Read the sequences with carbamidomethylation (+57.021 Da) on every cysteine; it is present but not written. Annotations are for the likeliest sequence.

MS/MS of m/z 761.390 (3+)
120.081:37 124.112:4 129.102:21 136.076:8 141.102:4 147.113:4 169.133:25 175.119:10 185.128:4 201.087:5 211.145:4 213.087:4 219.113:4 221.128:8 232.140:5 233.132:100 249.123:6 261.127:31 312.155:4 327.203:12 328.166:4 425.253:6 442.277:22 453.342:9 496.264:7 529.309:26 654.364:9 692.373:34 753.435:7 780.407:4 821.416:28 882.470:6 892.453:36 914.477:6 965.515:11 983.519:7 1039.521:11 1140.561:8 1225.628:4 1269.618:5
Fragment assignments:
y1 +R: 175.119
y2 +G: 232.140
y4 +PL: 442.277
y5 +S: 529.309
y6 +Y: 692.373
y7 +E: 821.416
y8 +A: 892.453
y9 +F: 1039.521
y10 +T: 1140.561
y11 +E: 1269.618
b2 +M[+15.9949]I: 261.127
b8: 914.477
y4-NH3: 425.253
b11-H2O: 1225.628
a2: 233.132
int AE: 201.087
int IP: 211.145
int FA: 219.113
int TF-CO: 221.128
int TF: 249.123
int PTK: 327.203
int PMV: 328.166
int PTKPMV: 654.364
imm(F): 120.081
imm(Y): 136.076
Assignment: M[+15.9949]IPTKPMVVETFAEYSPLGR (0.95)
Mods: oxidation on M1
Matched intensity: 78%
Protein: Elongation factor 1-alpha (L7YGV0)
Observed mass: 2281.148 Da
Residues the ladder does not order: M1-I2, P3-V8, P17-L18

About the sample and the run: Proteins were subjected to digestion with trypsin. The spectra were recorded on Q Exactive.